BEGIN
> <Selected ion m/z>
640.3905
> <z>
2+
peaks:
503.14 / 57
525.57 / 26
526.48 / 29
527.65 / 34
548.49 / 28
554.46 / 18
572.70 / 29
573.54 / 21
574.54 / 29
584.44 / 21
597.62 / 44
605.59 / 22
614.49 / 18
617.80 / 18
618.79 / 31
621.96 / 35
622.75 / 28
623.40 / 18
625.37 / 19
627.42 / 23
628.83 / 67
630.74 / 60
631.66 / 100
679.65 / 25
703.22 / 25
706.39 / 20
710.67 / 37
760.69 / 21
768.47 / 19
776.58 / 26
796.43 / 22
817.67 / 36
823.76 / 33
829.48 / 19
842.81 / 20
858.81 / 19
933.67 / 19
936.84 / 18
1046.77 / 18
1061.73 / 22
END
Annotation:
parent-H2O^2 631.66
b9^2 503.14
y5 597.62
y6 710.67
y7 823.76
y4 526.48
y9^2 525.57
y8 936.84
Proposed sequence: TELLLLAHLTR
P(correct): 99%
Molecular formula: C58H102N16O16
Theoretical neutral mass: 1278.7660 Da
Precursor mass error: +0.4 ppm
Share of listed intensity explained: 29%
Precursor neutral mass: 1278.766 Da

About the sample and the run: The sample analysed here came from Selaginella moellendorffii. The sample: run type: fraction series; material: green tissue; extract: native protein extract, size exclusion chromatography; fraction: SEC fraction 20. Cleaved with trypsin. Instrument = Orbitrap Fusion Lumos. Low-resolution MS/MS; allow 0.5 m/z on fragment masses.